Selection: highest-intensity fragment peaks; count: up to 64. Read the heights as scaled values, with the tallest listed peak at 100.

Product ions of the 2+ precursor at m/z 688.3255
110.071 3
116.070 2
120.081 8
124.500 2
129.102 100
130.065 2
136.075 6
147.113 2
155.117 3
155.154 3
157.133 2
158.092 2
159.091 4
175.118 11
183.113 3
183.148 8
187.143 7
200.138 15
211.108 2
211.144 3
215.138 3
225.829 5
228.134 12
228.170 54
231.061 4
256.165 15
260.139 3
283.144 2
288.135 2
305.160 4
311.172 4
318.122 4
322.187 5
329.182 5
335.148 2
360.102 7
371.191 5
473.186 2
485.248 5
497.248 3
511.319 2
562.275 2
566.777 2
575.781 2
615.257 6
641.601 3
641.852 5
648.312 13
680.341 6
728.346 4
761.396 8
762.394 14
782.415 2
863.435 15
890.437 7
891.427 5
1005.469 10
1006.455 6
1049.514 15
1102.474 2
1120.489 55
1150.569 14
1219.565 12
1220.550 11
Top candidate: [+57.0215]-VVDDEIYYFR
Posterior probability: 0.80
Could also be: nothing close
Observed mass: 1374.636 Da
Matched peaks: Imm-F (120.08), a1 (129.10), Imm-Y (136.08), y1-NH3 (158.09), y1 (175.12), a2 (228.17), internal DD (231.06), b2 (256.17), y2-NH3 (305.16), y2 (322.19), internal DDE (360.10), b3 (371.19), internal DDEI (473.19), y3 (485.25), b5 (615.26), y4 (648.31), b6 (728.35), y5 (761.40), y6 (890.44), y7 (1005.47), y8-H2O (1102.47), y8 (1120.49), y9 (1219.57)

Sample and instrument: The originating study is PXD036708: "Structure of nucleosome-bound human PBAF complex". The biological material was derived from Homo sapiens. The sample: strain: Expi293F; material: purified recombinant PBAF complex bound to acetylated nucleosome; treatment: DSS cross-linking with ADP-BeF3. The proteins underwent trypsin digestion. Mass spectrometer: Q Exactive. Fragmentation method: HCD.